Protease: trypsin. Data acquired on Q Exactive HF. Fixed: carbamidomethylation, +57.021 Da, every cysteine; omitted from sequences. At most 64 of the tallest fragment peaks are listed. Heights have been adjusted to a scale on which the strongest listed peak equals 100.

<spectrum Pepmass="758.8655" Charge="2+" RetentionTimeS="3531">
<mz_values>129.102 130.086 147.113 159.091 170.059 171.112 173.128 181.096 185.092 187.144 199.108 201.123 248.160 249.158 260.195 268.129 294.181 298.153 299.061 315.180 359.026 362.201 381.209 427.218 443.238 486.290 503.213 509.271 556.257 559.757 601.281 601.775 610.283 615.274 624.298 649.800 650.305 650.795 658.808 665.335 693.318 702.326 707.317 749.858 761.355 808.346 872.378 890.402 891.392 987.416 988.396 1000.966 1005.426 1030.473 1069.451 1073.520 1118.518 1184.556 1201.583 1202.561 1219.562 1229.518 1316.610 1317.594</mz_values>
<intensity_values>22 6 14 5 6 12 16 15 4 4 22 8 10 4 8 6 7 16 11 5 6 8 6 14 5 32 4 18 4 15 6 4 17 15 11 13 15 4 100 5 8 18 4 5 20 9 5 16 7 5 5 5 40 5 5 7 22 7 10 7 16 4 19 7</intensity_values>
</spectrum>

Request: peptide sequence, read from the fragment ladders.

The precursor at m/z 758.8655, charge 2+, has a neutral mass of 1515.716 Da.

y ions read from the C-terminal end; the starting point is water plus a proton (19.018):
y1 147.113: +128.095 = K
y2 248.160: +101.047 = T
y3 362.201: +114.041 = N
y4 509.271: +147.070 = F
y5 624.298: +115.027 = D
y6 761.355: +137.057 = H
y7 890.402: +129.047 = E
y8 1005.426: +115.024 = D
y9 1118.518: +113.092 = L/I
y10 1219.562: +101.044 = T
y11 1316.610: +97.048 = P
From the last y ion to the whole peptide (MH+): 200.11 = a gap consistent with L/I + S, or T + V

Sequence with mass gaps: <200.11>PTLDEHDFNTK. Leu and Ile weigh the same, so both are written L.

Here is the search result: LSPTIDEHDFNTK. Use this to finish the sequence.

LS weighs 200.116, for the gap of 200.11.
Calculated mass 1515.721 Da; observed 1515.716 Da.

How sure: high
Explained peaks: 129.102 [y1-18]; 130.086 [y1-17]; 147.113 [y1]; 171.112 [internal PT-28]; 173.128 [a2]; 181.096 [internal PT-18]; 185.092 [internal SP]; 199.108 [internal PT]; 201.123 [b2]; 248.160 [y2]; 362.201 [y3]; 381.209 [b4-18]; 427.218 [internal PTID]; 503.213 [y8^2]; 509.271 [y4]; 556.257 [internal PTIDE]; 559.757 [y9^2]; 601.281 [y10-18^2]; 601.775 [y10-17^2]; 610.283 [y10^2]; 624.298 [y5]; 649.800 [y11-18^2]; 650.305 [y11-18^2 iso1]; 658.808 [y11^2]; 693.318 [y12-18^2]; 702.326 [y12^2]; 749.858 [prec-18^2]; 761.355 [y6]; 872.378 [y7-18]; 890.402 [y7]; 987.416 [y8-18]; 988.396 [y8-17]; 1005.426 [y8]; 1118.518 [y9]; 1219.562 [y10]; 1316.610 [y11]